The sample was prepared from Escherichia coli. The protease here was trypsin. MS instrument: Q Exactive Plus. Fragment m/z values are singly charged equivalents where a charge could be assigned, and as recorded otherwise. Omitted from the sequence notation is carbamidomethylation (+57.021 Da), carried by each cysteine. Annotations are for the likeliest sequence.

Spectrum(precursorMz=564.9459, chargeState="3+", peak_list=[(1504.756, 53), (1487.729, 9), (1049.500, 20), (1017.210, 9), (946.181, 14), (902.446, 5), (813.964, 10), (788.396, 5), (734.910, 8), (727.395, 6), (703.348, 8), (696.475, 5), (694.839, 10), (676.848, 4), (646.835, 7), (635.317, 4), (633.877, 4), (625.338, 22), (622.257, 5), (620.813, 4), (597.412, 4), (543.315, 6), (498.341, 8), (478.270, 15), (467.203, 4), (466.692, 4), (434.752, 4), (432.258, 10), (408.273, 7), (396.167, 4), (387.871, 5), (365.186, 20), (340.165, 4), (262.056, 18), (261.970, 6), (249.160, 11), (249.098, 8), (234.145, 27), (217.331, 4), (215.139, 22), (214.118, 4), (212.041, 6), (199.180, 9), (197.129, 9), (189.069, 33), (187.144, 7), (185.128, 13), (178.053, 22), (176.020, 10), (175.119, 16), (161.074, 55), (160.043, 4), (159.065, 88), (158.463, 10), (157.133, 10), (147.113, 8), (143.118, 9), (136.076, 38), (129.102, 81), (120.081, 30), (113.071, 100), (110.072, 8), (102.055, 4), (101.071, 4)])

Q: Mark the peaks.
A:
y1-H2O	129.10
a2	161.07
y12	1504.76
imm(Y)	136.08
b2	189.07
imm(F)	120.08
y2	234.15
y5	625.34
y3	365.19
y8	1049.50
y4	478.27
y11-NH3^2	694.84
y12-NH3	1487.73
y11^2	703.35
y1	147.11
y6	788.40
y7	902.45

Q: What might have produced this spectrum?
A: GMVNNKFNYFIMSK, probability 99%

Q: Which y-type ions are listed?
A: y1, y2, y3, y4, y5, y6, y7, y8, y11 and y12.